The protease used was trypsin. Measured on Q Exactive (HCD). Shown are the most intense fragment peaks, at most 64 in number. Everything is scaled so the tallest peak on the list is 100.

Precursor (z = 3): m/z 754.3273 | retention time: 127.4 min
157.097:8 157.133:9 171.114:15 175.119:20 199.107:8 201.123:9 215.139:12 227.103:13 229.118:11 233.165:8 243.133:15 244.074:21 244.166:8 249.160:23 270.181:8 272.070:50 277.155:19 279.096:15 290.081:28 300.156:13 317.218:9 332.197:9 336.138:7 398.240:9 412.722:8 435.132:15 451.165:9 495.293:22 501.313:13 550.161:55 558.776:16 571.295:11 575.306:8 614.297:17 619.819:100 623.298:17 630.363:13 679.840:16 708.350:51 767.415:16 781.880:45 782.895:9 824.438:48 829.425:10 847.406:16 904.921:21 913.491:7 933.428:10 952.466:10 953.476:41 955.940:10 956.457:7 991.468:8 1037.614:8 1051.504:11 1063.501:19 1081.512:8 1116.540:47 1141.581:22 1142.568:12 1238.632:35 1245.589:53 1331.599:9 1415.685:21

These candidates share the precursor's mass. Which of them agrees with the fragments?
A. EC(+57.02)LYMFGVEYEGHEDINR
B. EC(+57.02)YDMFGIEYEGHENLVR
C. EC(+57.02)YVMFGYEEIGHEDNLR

B, namely EC(+57.02)YDMFGIEYEGHENLVR.

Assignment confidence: 99%
Assignments:
ion	m/z
y1	175.119
y4	501.313
y5	630.363
y6	767.415
y7	824.438
y7^2	412.722
y8	953.476
y9	1116.540
y9^2	558.776
y10	1245.589
y10^2	623.298
y11^2	679.840
y12	1415.685
y12^2	708.350
y13^2	781.880
y14^2	847.406
y15^2	904.921
b2	290.081
y10-H2O^2	614.297
b2-H2O	272.070
b3-H2O	435.132
b4-H2O	550.161
int GI	171.114
int IE-CO	215.139
int IE	243.133
int YD	279.096
int GIE	300.156
int MFG	336.138
int DMFG	451.165